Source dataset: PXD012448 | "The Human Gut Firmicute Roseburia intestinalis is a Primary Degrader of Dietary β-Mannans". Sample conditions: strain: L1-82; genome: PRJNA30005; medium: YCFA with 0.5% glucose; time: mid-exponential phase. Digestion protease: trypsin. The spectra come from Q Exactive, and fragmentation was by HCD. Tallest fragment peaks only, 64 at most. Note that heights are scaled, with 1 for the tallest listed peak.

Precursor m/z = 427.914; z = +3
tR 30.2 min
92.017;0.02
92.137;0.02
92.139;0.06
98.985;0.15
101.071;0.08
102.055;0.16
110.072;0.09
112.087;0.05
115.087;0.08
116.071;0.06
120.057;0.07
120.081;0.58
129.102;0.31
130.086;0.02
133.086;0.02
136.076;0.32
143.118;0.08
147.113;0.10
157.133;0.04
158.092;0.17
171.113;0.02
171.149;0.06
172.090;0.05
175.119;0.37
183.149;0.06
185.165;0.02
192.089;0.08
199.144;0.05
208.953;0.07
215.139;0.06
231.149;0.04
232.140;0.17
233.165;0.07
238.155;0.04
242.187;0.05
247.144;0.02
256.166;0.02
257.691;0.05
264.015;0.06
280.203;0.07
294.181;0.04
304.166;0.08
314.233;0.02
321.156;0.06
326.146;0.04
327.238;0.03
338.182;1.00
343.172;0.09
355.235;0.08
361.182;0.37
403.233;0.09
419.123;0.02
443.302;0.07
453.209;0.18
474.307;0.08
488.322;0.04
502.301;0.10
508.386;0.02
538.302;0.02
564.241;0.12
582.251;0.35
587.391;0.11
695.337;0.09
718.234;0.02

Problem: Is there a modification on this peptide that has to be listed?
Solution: No, there is none to report.

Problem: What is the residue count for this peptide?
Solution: 10 residues in total.

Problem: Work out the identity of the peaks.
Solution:
175.119: y1 +R
338.182: y2 +Y
453.209: y3 +D
582.251: y4 +E
695.337: y5 +I
242.187: b2 +IK
587.391: b5 +VVF
158.092: y1-NH3
321.156: y2-NH3
564.241: y4-H2O
171.149: VV-CO internal
199.144: VV internal
247.144: VF internal
327.238: KVV internal
474.307: KVVF internal
102.055: Imm-E
112.087: Imm-R-NH3
120.081: Imm-F
136.076: Imm-Y

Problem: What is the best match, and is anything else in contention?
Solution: {"IKVVFIEDYR": 0.98}

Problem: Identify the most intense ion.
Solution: The ion at m/z 338.182 is y2, corresponding to the last 2 residues (YR), charge 1+.

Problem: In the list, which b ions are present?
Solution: b2 and b5.

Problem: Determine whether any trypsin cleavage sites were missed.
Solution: Cleavage was missed after K2, for a total of 1.